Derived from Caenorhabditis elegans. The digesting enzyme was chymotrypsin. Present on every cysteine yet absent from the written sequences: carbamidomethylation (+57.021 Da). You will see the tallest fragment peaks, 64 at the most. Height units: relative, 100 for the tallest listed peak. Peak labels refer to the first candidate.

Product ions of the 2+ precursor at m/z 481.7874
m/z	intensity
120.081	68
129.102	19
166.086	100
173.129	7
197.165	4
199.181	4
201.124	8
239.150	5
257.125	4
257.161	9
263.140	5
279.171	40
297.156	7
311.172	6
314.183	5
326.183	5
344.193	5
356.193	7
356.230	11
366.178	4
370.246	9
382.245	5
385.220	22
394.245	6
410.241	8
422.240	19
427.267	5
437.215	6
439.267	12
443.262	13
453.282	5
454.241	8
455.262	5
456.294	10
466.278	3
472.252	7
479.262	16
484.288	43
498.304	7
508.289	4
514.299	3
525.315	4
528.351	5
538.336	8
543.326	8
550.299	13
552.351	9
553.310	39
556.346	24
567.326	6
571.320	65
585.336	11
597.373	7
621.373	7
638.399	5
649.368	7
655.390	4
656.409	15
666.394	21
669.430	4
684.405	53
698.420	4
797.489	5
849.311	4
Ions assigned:
166.086 → y1
279.171 → y2
257.161 → b3
314.183 → b4
385.220 → b5
484.288 → b6
571.320 → b7
684.405 → b8
797.489 → b9
239.150 → b3-H2O
297.156 → b4-NH3
466.278 → b6-H2O
553.310 → b7-H2O
666.394 → b8-H2O
456.294 → a6
543.326 → a7
656.409 → a8
173.129 → internal SI-CO
201.124 → internal SI
356.230 → internal KGAV
120.081 → imm. F
Top candidate: GAKGAVSILF, confident
Monoisotopic mass: 961.5597 Da; Precursor error: +0.6 ppm; Bonds covered: 7 of 9; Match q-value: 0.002; Protein: Propionyl-CoA carboxylase beta chain, mitochondrial (pccb-1, Q20676); Position in protein: 460-469; Protein's organism: Caenorhabditis elegans; Observed mass: 961.560 Da